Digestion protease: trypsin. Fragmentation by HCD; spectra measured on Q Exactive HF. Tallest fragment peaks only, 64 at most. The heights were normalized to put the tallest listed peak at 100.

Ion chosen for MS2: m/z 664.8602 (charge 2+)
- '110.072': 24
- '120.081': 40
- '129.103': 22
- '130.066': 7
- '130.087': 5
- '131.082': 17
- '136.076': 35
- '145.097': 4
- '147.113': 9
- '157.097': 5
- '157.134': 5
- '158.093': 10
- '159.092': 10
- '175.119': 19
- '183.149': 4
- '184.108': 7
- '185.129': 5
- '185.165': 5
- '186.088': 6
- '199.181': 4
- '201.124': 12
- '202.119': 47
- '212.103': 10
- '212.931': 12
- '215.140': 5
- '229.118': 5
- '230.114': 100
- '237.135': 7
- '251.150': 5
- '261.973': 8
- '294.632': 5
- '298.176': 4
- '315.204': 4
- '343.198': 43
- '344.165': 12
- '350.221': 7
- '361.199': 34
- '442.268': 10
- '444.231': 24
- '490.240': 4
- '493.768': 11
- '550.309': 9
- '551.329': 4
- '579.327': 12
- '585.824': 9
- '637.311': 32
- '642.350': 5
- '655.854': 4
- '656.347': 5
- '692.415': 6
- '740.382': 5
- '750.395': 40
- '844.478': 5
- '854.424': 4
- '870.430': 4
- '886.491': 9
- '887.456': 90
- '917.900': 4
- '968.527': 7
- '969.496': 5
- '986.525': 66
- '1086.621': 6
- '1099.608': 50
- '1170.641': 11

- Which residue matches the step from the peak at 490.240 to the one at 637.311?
  It works out to 147.071, which fits phenylalanine (F) (residue mass 147.068).

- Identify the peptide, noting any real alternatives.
  [Carbamidomethyl]-TAIVHLFEWR (confidence 85%)

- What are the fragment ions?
  110.07 = immonium H; 120.08 = immonium F; 131.08 = a1+; 157.13 = int AI-CO; 158.09 = y1-NH3+; 159.09 = immonium W; 175.12 = y1+; 185.13 = int AI; 202.12 = a2+; 212.10 = b2-H2O+; 230.11 = b2+; 237.14 = int VH; 251.15 = int HL; 315.20 = a3+; 343.20 = b3+; 350.22 = int IVH; 361.20 = y2+; 442.27 = b4+; 444.23 = y6++; 490.24 = y3+; 493.77 = y7++; 550.31 = y8++; 551.33 = a5+; 579.33 = b5+; 585.82 = y9++; 637.31 = y4+; 655.85 = p-H2O++; 656.35 = p-NH3++; 692.42 = b6+; 750.40 = y5+; 870.43 = y6-NH3+; 887.46 = y6+; 968.53 = b8+; 969.50 = y7-NH3+; 986.53 = y7+; 1099.61 = y8+; 1170.64 = y9+

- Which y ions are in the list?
  y1, y2, y3, y4, y5, y6, y7, y8 and y9.

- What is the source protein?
  Alpha-amylase (amy2a, Q6P5J0), residues 26 to 35.